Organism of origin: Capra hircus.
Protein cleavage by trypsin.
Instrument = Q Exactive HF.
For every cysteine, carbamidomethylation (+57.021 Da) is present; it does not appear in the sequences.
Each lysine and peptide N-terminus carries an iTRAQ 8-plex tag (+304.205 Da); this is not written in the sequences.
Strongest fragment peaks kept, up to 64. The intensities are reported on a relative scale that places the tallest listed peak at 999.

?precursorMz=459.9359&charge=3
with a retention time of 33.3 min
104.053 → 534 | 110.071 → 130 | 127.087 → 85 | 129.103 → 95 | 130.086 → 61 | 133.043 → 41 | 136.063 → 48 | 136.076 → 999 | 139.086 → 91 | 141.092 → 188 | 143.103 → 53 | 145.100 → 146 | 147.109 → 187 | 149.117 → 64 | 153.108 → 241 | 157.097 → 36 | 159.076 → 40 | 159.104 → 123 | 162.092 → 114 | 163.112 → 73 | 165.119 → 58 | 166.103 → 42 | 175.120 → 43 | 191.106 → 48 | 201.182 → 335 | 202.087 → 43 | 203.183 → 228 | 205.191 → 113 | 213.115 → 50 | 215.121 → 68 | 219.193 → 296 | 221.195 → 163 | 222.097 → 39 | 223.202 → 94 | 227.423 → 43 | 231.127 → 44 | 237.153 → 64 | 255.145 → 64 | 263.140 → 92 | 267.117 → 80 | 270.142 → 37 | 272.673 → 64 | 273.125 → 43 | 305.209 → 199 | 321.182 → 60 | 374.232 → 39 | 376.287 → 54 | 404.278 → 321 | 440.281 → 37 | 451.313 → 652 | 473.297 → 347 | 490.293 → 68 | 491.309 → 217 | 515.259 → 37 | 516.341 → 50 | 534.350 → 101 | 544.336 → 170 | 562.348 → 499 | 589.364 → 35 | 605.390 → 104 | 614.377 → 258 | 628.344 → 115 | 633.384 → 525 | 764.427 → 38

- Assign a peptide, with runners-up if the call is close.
  VSAAMYK - 99%

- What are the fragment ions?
  - Imm-M, 104.053
- Imm-Y, 136.076
- internal SA, 159.076
- cleaved tag, 305.209
- a1, 376.287
- b1, 404.278
- y1, 451.313
- b2-H2O, 473.297
- b2, 491.309
- a3, 534.350
- b3-H2O, 544.336
- b3, 562.348
- a4, 605.390
- y2, 614.377
- b4, 633.384
- b5, 764.427

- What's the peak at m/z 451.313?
  Ion y1 is the peak at m/z 451.313: the last residue (K), charge 1+.